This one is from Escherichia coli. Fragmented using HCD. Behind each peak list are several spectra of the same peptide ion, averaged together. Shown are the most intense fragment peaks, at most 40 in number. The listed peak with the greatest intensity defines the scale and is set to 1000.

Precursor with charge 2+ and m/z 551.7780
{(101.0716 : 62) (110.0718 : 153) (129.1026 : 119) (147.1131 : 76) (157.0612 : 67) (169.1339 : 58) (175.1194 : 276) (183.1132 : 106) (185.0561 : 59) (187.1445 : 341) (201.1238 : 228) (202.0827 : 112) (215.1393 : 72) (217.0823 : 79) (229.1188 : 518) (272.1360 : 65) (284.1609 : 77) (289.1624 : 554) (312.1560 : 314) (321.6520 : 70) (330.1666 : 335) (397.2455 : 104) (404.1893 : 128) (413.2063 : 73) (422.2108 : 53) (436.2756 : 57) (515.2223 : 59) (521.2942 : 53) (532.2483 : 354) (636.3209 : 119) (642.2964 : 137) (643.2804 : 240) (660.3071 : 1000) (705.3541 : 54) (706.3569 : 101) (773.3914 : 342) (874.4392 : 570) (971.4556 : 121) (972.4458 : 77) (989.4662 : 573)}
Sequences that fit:
1) IDTIQQDNR (confidence 99%)
PTMs: none
Chemical formula: C44H75N15O18
Intensity explained: 82%
Residues whose order the peaks leave open: none
Matched peaks:
{(101.0716 : 62)(imm. Q) (110.0718 : 153)(none) (129.1026 : 119)(none) (147.1131 : 76)(none) (157.0612 : 67)(none) (169.1339 : 58)(none) (175.1194 : 276)(y1) (183.1132 : 106)(none) (185.0561 : 59)(none) (187.1445 : 341)(internal TI-28) (201.1238 : 228)(a2) (202.0827 : 112)(none) (215.1393 : 72)(internal TI) (217.0823 : 79)(internal DT) (229.1188 : 518)(b2) (272.1360 : 65)(y2-17) (284.1609 : 77)(none) (289.1624 : 554)(y2) (312.1560 : 314)(b3-18) (321.6520 : 70)(y5-18^2) (330.1666 : 335)(b3) (397.2455 : 104)(none) (404.1893 : 128)(y3) (413.2063 : 73)(none) (422.2108 : 53)(none) (436.2756 : 57)(none) (515.2223 : 59)(y4-17) (521.2942 : 53)(none) (532.2483 : 354)(y4) (636.3209 : 119)(none) (642.2964 : 137)(y5-18) (643.2804 : 240)(y5-17) (660.3071 : 1000)(y5) (705.3541 : 54)(none) (706.3569 : 101)(none) (773.3914 : 342)(y6) (874.4392 : 570)(y7) (971.4556 : 121)(y8-18) (972.4458 : 77)(y8-17) (989.4662 : 573)(y8)}